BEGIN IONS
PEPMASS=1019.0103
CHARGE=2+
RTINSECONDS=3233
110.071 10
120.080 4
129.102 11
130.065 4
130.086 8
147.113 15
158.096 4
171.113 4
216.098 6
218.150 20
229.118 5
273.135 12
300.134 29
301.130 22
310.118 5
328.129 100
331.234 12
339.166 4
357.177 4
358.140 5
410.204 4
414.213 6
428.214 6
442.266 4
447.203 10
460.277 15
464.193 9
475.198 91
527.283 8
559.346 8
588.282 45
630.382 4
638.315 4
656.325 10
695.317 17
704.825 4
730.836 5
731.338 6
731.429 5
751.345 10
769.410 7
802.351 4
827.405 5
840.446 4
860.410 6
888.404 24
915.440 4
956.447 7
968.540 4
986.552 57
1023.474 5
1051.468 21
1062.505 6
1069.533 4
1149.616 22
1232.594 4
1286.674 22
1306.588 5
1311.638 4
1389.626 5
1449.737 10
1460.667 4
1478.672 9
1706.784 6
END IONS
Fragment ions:
b2: 328.13
b3: 475.20
y10: 986.55
b4: 588.28
a2: 300.13
b6: 888.40
internal YH: 301.13
y11: 1149.62
y12: 1286.67
b7: 1051.47
y2: 218.15
b11-H2O++: 695.32
y4: 460.28
y1: 147.11
y3: 331.23
internal YH-CO: 273.14
y1-H2O: 129.10
y13: 1449.74
b5: 751.35
a3: 447.20
Imm-H: 110.07
internal YHY: 464.19
b12: 1478.67
internal PSATAV: 527.28
y1-NH3: 130.09
y5: 559.35
internal PSATA: 428.21
a6: 860.41
b14: 1706.78
internal LYH: 414.21
b12-H2O++ M+1: 731.34
a7: 1023.47
b11-H2O: 1389.63
internal VE: 229.12
b12-H2O++: 730.84
b10: 1306.59
b2-H2O: 310.12
y7: 731.43
internal PSAT: 357.18
y4-H2O: 442.27
y6: 630.38
b12-H2O: 1460.67
Imm-F: 120.08
internal AV: 171.11
y10-H2O: 968.54
Interpretation: (+26.02)-DWFLYHYPSATAVELAK (fairly confident)
Mods: an acetaldehyde adduct on the N-terminus
Monoisotopic mass: 2036.0044 Da
Error: +0.8 ppm
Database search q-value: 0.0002
Observed mass: 2036.006 Da

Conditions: Sample from Prevotella intermedia ATCC 25611 = DSM 20706. Sample conditions: strain: ATCC 25611; medium: brain-heart infusion and tryptic soy broth with hemin, vitamin K and cysteine; time: 24 h growth. The peptides result from digestion with trypsin. Note that the instrument was Orbitrap Fusion Lumos.